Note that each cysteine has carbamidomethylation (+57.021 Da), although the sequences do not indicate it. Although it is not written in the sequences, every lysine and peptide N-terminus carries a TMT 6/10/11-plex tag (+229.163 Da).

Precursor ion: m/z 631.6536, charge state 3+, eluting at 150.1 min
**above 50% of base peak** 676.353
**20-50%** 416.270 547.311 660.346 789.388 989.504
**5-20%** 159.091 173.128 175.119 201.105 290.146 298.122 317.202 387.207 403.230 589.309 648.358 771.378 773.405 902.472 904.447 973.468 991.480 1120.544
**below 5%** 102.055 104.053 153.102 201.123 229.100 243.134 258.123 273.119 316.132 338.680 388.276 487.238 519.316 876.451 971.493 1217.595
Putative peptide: SVMEPMSLEAWLDR
Chance of being right: 99%
Other possibilities: n/a
Matched intensity: 97% | Bond coverage: 13 of 13 | Protein: 3-hydroxyanthranilate 3,4-dioxygenase (HAAO, A0ABI7XLV2) | Taxon: Felis catus | Measured neutral mass: 1891.939 Da | Residues whose order the peaks leave open: none
Assignments:
175.119,y1
290.146,y2
403.230,y3
589.309,y4
660.346,y5
789.388,y6
902.472,y7
989.504,y8
1120.544,y9
1217.595,y10
317.202,b1
416.270,b2
547.311,b3
676.353,b4
773.405,b5
904.447,b6
991.480,b7
273.119,y2-NH3
771.378,y6-H2O
971.493,y8-H2O
973.468,b7-H2O
388.276,a2
519.316,a3
648.358,a4
876.451,a6
173.128,SL-CO internal
201.105,PM-CO internal
201.123,SL internal
229.100,PM internal
243.134,LE internal
258.123,AW internal
298.122,PMS-H2O internal
316.132,PMS internal
102.055,immonium E
104.053,immonium M
159.091,immonium W

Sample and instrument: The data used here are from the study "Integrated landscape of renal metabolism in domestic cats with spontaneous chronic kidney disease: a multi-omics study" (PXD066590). This one is from Felis catus. Sample conditions: material: kidney medulla. The proteins had been digested by trypsin. Data acquired on Orbitrap Fusion Lumos.